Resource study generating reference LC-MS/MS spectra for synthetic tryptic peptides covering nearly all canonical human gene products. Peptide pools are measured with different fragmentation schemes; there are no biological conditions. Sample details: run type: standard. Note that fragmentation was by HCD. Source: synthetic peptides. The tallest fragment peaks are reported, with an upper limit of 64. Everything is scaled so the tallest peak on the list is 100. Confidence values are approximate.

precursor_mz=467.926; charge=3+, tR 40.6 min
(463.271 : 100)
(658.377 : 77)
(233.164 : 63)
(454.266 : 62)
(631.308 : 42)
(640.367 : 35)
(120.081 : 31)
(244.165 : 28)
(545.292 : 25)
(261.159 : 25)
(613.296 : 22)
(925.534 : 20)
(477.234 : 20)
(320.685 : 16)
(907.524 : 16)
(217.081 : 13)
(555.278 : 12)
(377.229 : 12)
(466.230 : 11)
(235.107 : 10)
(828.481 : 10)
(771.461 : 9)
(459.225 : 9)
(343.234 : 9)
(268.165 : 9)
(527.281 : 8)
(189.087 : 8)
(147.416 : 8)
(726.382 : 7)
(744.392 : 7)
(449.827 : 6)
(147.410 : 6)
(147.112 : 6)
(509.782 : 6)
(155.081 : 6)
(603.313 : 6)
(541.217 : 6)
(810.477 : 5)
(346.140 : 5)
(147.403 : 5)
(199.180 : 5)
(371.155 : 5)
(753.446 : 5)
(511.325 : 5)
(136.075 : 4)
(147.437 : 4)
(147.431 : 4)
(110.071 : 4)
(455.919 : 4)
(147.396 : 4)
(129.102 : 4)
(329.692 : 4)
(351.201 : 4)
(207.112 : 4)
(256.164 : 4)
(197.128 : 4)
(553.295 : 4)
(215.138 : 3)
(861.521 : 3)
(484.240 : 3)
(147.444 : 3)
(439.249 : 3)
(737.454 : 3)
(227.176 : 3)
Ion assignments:
147.112 y1
244.165 y2
343.234 y3
545.292 y5
658.377 y6
329.692 y6++
771.461 y7
828.481 y8
925.534 y9
463.271 y9++
261.159 b2
477.234 b4
631.308 b6
744.392 b7
129.102 y1-H2O
527.281 y5-H2O
640.367 y6-H2O
320.685 y6-H2O++
753.446 y7-H2O
377.229 y7-H2O++
810.477 y8-H2O
907.524 y9-H2O
454.266 y9-H2O++
459.225 b4-H2O
613.296 b6-H2O
726.382 b7-H2O
233.164 a2
603.313 a6
155.081 internal PG
189.087 internal SE-CO
197.128 internal VP
199.180 internal LL-CO
207.112 internal FS-CO
217.081 internal SE
227.176 internal LL
235.107 internal FS
268.165 internal PGL
371.155 internal SEPG
120.081 immonium F
Best match: LFSEPGLLSDVPK
Estimated probability: 0.99
Next best: none
Mods: none
Molecular formula: C65H104N14O20
Share of listed intensity explained: 86%
Backbone bonds with an ion: 9 of 12
Precursor neutral mass: 1400.756 Da
Residues the ladder does not order: L1-F2, S3-E4, S9-D10